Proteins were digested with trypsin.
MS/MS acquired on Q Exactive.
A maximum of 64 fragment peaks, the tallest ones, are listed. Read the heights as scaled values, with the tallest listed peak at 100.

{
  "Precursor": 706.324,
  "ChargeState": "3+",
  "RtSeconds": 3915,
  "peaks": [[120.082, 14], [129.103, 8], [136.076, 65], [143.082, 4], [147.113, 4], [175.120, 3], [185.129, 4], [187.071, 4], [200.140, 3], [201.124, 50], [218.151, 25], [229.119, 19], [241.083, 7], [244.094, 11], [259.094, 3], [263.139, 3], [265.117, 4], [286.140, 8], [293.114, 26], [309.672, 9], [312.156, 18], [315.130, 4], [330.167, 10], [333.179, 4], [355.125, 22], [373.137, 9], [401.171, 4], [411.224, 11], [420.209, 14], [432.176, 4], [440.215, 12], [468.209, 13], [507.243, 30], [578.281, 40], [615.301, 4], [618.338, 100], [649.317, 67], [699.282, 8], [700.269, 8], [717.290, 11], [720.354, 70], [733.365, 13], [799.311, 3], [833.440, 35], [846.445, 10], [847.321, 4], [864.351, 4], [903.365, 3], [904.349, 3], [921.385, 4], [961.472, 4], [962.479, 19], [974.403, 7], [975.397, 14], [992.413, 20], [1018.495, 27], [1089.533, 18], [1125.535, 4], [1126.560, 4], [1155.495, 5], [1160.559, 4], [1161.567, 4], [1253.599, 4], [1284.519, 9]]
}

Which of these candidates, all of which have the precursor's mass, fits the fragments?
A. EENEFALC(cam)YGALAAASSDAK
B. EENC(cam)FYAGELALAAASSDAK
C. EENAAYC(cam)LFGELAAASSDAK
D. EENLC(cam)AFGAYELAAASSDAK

It's D: EENLC(cam)AFGAYELAAASSDAK. For the b and y ions, the match counts are 12 for A, 12 for B, 14 for C and 20 for D.

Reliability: 0.99
Interpreted peaks: 147.113 (y1 +K), 218.151 (y2 +A), 333.179 (y3 +D), 420.209 (y4 +S), 507.243 (y5 +S), 578.281 (y6 +A), 649.317 (y7 +A), 720.354 (y8 +A), 833.440 (y9 +L), 962.479 (y10 +E), 1125.535 (y11 +Y), 1253.599 (y13 +GA), 259.094 (b2 +EE), 373.137 (b3 +N), 717.290 (b6 +LC(cam)A), 864.351 (b7 +F), 921.385 (b8 +G), 992.413 (b9 +A), 1155.495 (b10 +Y), 1284.519 (b11 +E), 129.103 (y1-H2O), 200.140 (y2-H2O), 201.124 (y2-NH3), 241.083 (b2-H2O), 355.125 (b3-H2O), 468.209 (b4-H2O), 699.282 (b6-H2O), 700.269 (b6-NH3), 847.321 (b7-NH3), 903.365 (b8-H2O), 904.349 (b8-NH3), 974.403 (b9-H2O), 975.397 (b9-NH3), 143.082 (internal-AA), 185.129 (internal-LA), 187.071 (internal-DA), 244.094 (internal-EN), 265.117 (internal-YE-CO), 293.114 (internal-YE), 120.082 (F immonium), 136.076 (Y immonium)
Likely also present: DITVGEVDQAAGDLDPQFAR/3 at m/z 706.34, with 175.120 (y1), 229.119 (b2), 330.167 (b3), 615.301 (b6), 618.338 (y5), 733.365 (y6), 846.445 (y7), 961.472 (y8), 1018.495 (y9), 1089.533 (y10)